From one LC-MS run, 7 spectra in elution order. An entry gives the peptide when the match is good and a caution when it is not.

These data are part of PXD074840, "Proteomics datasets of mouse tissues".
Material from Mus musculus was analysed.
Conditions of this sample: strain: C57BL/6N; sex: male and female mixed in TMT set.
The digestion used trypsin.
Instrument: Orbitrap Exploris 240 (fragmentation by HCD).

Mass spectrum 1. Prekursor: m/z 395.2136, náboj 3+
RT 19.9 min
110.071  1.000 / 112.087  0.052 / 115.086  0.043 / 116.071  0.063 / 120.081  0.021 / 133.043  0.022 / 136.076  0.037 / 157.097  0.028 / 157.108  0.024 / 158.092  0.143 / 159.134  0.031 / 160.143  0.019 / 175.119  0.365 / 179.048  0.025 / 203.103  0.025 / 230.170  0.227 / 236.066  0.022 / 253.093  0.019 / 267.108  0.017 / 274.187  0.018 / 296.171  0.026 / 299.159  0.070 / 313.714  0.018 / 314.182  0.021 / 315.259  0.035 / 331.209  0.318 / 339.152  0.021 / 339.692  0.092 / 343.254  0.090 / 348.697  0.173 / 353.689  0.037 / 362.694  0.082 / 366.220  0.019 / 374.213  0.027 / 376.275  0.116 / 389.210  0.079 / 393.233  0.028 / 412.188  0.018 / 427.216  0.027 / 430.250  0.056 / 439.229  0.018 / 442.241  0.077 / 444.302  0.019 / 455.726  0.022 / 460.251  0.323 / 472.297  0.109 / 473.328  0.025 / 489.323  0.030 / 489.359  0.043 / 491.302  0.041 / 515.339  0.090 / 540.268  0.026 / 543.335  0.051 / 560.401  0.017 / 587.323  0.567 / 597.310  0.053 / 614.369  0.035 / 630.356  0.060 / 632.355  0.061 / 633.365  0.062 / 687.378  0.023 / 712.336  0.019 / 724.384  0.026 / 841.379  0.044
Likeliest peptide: (tmt)-ETHPDSLR - 0.50
Annotated peaks: imm. H at 110.071, imm. R-17 at 112.087, y1-18 at 157.108, y1-17 at 158.092, y1 at 175.119, cleaved tag at 230.170, b3^2 at 299.159, y6-18^2 at 353.689, y6^2 at 362.694, parent-18^3 at 389.210, y5 at 587.323, b3 at 597.310, y6 at 724.384

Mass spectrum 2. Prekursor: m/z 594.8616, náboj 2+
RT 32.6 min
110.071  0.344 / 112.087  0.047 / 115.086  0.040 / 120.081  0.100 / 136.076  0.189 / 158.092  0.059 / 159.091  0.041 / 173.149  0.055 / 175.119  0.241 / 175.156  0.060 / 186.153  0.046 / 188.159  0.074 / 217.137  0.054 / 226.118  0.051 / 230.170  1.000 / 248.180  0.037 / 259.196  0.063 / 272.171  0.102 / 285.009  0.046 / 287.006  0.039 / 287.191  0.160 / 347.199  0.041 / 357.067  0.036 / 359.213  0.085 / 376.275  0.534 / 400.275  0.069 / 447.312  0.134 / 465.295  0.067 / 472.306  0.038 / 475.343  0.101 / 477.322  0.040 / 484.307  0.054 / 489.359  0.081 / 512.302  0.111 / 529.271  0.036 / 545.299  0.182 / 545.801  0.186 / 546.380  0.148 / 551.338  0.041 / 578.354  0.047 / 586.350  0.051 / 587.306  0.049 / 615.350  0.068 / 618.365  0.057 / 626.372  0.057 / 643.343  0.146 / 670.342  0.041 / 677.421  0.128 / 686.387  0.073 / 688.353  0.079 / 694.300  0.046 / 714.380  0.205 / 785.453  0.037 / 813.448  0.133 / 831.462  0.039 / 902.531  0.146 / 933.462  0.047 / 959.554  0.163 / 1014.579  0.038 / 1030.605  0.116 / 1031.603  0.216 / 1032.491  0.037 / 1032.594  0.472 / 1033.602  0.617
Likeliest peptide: (tmt)-GPQMAVK(tmt) - 0.99
Calculated mass: 1187.7102 Da | Source protein: AHNAK nucleoprotein (Ahnak, E9Q616) | Residues: 537-543 | Order not shown by the fragments: P2-Q3
Annotated peaks: cleaved tag at 230.170, a1 at 259.196, b1 at 287.191, y1 at 376.275, y2 at 475.343, a3 at 484.307, b3 at 512.302, y3 at 546.380, parent-17^2 at 586.350, a4 at 615.350, b4 at 643.343, y4 at 677.421, a5 at 686.387, b5 at 714.380, a6 at 785.453, b6 at 813.448, y6 at 902.531

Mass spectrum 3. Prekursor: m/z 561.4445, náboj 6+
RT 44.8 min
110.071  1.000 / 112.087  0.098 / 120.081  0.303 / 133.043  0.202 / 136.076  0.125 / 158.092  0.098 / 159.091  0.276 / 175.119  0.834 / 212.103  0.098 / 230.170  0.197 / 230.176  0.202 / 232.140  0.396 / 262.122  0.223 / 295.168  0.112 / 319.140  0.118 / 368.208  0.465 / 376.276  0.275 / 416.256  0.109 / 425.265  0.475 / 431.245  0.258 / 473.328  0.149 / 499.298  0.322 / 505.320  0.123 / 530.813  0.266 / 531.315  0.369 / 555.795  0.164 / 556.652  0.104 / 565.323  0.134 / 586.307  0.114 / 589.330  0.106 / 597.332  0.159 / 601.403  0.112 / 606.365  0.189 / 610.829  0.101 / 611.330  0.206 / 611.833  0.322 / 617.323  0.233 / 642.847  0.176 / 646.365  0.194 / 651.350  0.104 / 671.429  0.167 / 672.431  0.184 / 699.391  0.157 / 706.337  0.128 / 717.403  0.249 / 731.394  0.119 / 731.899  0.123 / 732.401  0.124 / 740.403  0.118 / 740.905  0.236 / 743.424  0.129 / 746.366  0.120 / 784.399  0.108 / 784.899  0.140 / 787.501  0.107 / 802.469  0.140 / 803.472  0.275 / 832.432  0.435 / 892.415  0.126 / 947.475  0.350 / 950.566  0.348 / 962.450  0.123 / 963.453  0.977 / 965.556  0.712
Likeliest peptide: (tmt)-SNWEAGNTFTC(cam)SVLHEGLHNHHTEK(tmt) - 0.90
Calculated mass: 3362.6257 Da | Order not shown by the fragments: S1-N2, A5-L14, H15-E16, G17-H21
Annotated peaks: imm. H at 110.071, imm. F at 120.081, imm. C(cam) at 133.043, imm. W at 159.091, cleaved tag at 230.170, y1 at 376.276, b2 at 431.245, y2 at 505.320, a3 at 589.330, y3 at 606.365, b3 at 617.323, y9^2 at 651.350, y4 at 743.424, b4 at 746.366, y11^2 at 784.399, y11^2 isotope at 784.899, y12-17^2 at 832.432

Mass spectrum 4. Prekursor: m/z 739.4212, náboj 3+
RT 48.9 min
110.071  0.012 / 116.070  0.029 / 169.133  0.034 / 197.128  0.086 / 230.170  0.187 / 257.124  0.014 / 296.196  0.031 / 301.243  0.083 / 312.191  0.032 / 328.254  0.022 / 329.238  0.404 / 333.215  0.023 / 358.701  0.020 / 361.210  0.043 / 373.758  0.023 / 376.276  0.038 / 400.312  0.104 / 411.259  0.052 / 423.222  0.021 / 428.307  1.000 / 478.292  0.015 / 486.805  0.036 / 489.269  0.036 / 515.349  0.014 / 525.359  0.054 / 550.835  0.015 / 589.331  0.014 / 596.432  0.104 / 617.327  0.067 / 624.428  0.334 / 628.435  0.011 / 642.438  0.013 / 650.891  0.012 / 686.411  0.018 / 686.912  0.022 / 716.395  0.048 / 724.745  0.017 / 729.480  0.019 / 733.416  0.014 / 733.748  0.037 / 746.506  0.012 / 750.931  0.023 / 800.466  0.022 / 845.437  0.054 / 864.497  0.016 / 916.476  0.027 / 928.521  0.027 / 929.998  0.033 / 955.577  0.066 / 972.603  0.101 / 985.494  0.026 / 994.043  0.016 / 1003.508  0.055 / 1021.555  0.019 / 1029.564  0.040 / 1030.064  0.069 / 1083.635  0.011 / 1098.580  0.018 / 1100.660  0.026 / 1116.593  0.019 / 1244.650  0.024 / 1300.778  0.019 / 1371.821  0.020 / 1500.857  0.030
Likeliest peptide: (tmt)-MQQVEASLQPETLRK(tmt) - 0.99
Calculated mass: 2215.2400 Da | Order not shown by the fragments: P10-E11, T12-R14
Annotated peaks: cleaved tag at 230.170, a1 at 333.215, b1 at 361.210, y4^2 at 373.758, y1 at 376.276, y6-17^2 at 478.292, y6^2 at 486.805, b2 at 489.269, y2-17 at 515.349, y7^2 at 550.835, a3 at 589.331, b3 at 617.327, y3-17 at 628.435, y9^2 at 650.891, y10^2 at 686.411, y10^2 isotope at 686.912, b4 at 716.395, y4-17 at 729.480, parent-18^3 at 733.416, parent-17^3 at 733.748, y4 at 746.506, y11^2 at 750.931, y12^2 at 800.466, b5 at 845.437, y13^2 at 864.497, b6 at 916.476, y14^2 at 928.521, y6-17 at 955.577, y6 at 972.603, b7-18 at 985.494, b7 at 1003.508, y7-17 at 1083.635, b8-18 at 1098.580, y7 at 1100.660, b8 at 1116.593, b9 at 1244.650, y9 at 1300.778, y10 at 1371.821, y11 at 1500.857

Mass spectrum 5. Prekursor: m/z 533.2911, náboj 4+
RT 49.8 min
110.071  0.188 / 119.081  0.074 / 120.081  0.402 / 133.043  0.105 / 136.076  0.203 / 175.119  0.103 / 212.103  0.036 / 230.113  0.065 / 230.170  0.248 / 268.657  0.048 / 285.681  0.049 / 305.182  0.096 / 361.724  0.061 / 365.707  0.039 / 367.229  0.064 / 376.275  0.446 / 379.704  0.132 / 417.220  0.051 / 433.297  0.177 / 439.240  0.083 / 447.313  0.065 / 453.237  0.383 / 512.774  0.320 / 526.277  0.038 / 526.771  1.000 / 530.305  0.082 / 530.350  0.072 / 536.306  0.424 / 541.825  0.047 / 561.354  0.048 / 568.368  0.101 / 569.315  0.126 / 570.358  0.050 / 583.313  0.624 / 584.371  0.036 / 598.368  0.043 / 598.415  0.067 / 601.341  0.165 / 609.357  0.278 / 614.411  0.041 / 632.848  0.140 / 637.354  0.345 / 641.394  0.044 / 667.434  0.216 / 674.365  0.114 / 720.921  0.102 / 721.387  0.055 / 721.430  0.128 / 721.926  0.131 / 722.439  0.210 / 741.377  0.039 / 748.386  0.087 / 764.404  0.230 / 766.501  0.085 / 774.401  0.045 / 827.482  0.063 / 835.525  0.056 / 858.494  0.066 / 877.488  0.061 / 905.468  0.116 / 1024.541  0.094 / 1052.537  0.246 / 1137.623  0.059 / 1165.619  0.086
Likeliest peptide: (tmt)-RENEFFIVTQTC(cam)K(tmt) - 0.99
Calculated mass: 2129.1345 Da | Source protein: Kininogen-1 (Kng1, O08677) | Residues: 114-126 | Order not shown by the fragments: R1-E4, T9-Q10
Annotated peaks: imm. F at 120.081, imm. C(cam) at 133.043, internal TQ-18 at 212.103, internal TQ at 230.113, cleaved tag at 230.170, y2^2 at 268.657, y1 at 376.275, b4^2 at 379.704, b5^2 at 453.237, b6^2 at 526.771, y2 at 536.306, b7^2 at 583.313, b8^2 at 632.848, y3 at 637.354, b9-18^2 at 674.365, b4-17 at 741.377, y4-17 at 748.386, b5 at 905.468, a6 at 1024.541, b6 at 1052.537, a7 at 1137.623, b7 at 1165.619

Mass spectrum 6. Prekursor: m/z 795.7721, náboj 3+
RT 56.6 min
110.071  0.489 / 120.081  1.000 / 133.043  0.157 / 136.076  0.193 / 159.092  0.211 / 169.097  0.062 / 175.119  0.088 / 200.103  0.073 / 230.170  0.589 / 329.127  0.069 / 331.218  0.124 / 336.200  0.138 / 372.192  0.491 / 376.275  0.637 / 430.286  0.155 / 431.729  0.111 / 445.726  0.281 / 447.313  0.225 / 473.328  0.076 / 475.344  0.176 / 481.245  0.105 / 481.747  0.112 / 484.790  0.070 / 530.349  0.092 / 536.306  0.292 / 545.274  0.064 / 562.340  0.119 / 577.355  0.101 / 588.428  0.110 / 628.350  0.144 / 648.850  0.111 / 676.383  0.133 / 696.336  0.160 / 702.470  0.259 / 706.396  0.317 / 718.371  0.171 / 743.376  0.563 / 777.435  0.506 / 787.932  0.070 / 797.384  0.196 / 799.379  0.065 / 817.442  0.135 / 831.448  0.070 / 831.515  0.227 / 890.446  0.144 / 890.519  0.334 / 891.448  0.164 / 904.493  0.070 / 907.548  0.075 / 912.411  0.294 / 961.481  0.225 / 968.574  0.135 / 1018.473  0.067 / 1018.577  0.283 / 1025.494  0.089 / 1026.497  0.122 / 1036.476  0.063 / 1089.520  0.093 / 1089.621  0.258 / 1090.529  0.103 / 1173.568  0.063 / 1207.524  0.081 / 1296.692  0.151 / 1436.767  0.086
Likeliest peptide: (tmt)-TVFEALQAPAC(cam)HENLVK(tmt) - 0.99
Calculated mass: 2384.2928 Da | Source protein: AP-2 complex subunit alpha-2 (Ap2a2, P17427) | Residues: 481-497 | Order not shown by the fragments: P9-C11
Annotated peaks: imm. H at 110.071, imm. F at 120.081, imm. C(cam) at 133.043, internal AP at 169.097, internal QA at 200.103, cleaved tag at 230.170, internal PAC(cam) at 329.127, b1 at 331.218, y1 at 376.275, b2 at 430.286, y2 at 475.344, y6^2 at 484.790, b3 at 577.355, y3 at 588.428, y9^2 at 648.850, y4 at 702.470, b4 at 706.396, b5 at 777.435, y13-18^2 at 831.448, y5 at 831.515, b14-18^2 at 890.446, b6 at 890.519, y6 at 968.574, b7 at 1018.577, b8 at 1089.621, y9 at 1296.692
Probable co-eluting peptide: (tmt)-GSWGTVC(cam)DDSWDLNDAK(tmt), 3+, precursor 795.38. Ions: y2 at 447.313, y3 at 562.340, y4 at 676.383, b5 at 718.371, b6 at 817.442, y6 at 904.493, b9 at 1207.524

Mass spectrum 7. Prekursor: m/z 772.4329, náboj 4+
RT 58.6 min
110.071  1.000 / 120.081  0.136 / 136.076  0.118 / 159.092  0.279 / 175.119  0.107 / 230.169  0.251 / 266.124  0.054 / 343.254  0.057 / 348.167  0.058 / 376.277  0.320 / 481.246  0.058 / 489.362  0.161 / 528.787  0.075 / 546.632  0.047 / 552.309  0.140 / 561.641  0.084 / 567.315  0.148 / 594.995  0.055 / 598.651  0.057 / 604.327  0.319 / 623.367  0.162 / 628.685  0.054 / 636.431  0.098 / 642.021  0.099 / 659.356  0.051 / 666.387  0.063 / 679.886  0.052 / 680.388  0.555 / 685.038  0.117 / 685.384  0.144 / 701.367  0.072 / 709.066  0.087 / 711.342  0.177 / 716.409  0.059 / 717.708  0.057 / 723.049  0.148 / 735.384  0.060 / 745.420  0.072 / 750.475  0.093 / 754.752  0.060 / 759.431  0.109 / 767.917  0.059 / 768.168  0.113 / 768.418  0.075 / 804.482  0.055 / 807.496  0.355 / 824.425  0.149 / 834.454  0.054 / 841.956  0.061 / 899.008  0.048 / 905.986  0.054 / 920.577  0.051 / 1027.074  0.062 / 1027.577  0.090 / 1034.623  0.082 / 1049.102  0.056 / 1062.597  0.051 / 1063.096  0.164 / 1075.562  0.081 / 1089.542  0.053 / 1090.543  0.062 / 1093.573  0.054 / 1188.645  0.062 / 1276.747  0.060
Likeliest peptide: (tmt)-K(tmt)VNESTQNWHQLENIGNFIK(tmt) - 0.99
Calculated mass: 3085.6918 Da | Source protein: Calponin-1 (Cnn1, Q08091) | Residues: 74-93 | Order not shown by the fragments: K1-Q7, W9-H10
Annotated peaks: imm. H at 110.071, imm. F at 120.081, imm. W at 159.092, cleaved tag at 230.169, internal HQ at 266.124, y1 at 376.277, y2 at 489.362, b10^3 at 561.641, b11^3 at 604.327, b7^2 at 623.367, y3 at 636.431, b12^3 at 642.021, b8^2 at 680.388, b13^3 at 685.038, b14^3 at 723.049, y4 at 750.475, y5 at 807.496, b10^2 at 841.956, b11^2 at 905.986, y6 at 920.577, y7 at 1034.623, b14-17^2 at 1075.562, y9 at 1276.747